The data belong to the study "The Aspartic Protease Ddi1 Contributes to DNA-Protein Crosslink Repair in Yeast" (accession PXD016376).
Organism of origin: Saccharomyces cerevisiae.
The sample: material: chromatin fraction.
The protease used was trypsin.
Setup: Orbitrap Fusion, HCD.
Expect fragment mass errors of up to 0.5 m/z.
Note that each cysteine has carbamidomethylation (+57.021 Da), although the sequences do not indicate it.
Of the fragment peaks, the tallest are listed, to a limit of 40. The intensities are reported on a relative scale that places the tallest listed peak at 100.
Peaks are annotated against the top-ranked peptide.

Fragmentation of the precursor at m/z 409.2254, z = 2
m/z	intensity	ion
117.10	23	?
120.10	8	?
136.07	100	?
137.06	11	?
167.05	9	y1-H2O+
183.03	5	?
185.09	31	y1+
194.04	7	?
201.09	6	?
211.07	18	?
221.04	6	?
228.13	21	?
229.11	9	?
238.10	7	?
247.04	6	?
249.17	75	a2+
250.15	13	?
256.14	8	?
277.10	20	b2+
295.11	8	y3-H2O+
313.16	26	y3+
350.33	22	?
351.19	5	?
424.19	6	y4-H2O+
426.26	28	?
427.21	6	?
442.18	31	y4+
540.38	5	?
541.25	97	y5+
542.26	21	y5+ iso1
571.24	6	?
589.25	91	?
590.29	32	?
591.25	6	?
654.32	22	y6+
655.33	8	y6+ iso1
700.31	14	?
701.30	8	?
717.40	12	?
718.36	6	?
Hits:
* YLVEAGR(+10) - secure, 99%
Mods: a heavy SILAC label on R7
Molecular formula: C30[13C]6H58N6[15N]4O11
Calculated monoisotopic mass: 816.4369 Da
Precursor error: -0.8 ppm
Share of listed intensity explained: 42%
Bonds covered: 5 of 6
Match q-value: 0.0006
Neutral mass: 816.436 Da
Stretches of unproven order: A5-G6